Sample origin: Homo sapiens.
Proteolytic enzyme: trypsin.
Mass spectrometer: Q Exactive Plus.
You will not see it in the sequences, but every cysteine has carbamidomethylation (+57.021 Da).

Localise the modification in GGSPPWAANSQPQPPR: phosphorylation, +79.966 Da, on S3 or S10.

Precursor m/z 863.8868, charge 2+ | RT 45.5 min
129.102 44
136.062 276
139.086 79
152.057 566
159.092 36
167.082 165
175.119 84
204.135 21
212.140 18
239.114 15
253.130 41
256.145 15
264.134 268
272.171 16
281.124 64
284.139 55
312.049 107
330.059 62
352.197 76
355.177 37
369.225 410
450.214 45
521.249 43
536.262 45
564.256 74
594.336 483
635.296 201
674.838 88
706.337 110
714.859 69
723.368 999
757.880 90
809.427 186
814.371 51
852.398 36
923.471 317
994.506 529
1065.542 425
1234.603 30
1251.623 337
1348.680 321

S3, not S10, is consistent with y13^2 at 723.368, y9 at 994.506 and y10 at 1065.542. The position is S3, as in GGS(ph)PPWAANSQPQPPR.

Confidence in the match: secure
Labelled peaks: {"imm. W": 159.092, "y1": 175.119, "int(PW-28)": 256.145, "y2": 272.171, "b4-98": 281.124, "int(PW)": 284.139, "y3-17": 352.197, "int(PWA)": 355.177, "y3": 369.225, "b6-98": 564.256, "y5": 594.336, "b7-98": 635.296, "y12^2": 674.838, "b8-98": 706.337, "y13-17^2": 714.859, "y13^2": 723.368, "y14-98^2": 757.880, "y7": 809.427, "y8": 923.471, "y9": 994.506, "y10": 1065.542, "y11-17": 1234.603, "y11": 1251.623, "y12": 1348.680}